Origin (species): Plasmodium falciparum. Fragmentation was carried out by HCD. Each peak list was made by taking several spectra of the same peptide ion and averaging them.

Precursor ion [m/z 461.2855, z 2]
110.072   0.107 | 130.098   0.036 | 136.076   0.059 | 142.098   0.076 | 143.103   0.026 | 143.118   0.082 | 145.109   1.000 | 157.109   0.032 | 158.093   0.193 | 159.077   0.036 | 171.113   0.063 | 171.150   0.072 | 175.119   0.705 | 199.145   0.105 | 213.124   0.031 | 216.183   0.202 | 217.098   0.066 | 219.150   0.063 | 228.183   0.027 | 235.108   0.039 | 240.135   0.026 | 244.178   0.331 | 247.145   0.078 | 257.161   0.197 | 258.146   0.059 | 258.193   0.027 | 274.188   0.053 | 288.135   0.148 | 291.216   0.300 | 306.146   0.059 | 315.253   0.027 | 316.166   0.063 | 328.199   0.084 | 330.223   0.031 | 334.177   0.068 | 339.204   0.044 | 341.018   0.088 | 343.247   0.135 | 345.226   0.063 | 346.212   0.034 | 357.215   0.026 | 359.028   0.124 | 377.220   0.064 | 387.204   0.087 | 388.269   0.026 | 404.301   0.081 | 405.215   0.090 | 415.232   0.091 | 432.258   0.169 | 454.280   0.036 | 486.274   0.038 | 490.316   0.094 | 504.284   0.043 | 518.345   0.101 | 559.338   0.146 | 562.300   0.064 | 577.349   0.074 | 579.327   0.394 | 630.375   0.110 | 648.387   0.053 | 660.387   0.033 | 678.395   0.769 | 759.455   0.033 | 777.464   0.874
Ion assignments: y1 +R (175.119), y2 +V (274.188), y3 +A (345.226), y4 +S (432.258), y5 +F (579.327), y6 +V (678.395), b1 +(+144.10)-V (244.178), b2 +V (343.247), b3 +F (490.316), b4 +S (577.349), b5 +A (648.387), y1-18 (157.109), y1-17 (158.093), y2-17 (257.161), y3-17 (328.199), y4-17 (415.232), y5-17 (562.300), y6-18 (660.387), b4-18 (559.338), b5-18 (630.375), a1 (216.183), a2 (315.253), int(AV-28) (143.118), int(SA) (159.077), int(AV) (171.113), int(FS-18) (217.098), int(VF-28) (219.150), int(FS) (235.108), int(SAV-18) (240.135), int(VF) (247.145), int(SAV) (258.146), int(FSA-18) (288.135), int(FSA) (306.146), int(VFS-18) (316.166), int(VFS) (334.177), int(VFSA) (405.215), cleaved tag (145.109)
Shortlist:
1. (+144.10)-VVFSAVR [almost certain, 99%]
Modified residues: an iTRAQ 4-plex tag on the N-terminus; Chemical formula: C40[13C]3H72N11[15N]O10; Explained intensity: 70%; Backbone bonds with an ion: 6 of 6; Order not fixed by the main ion series: none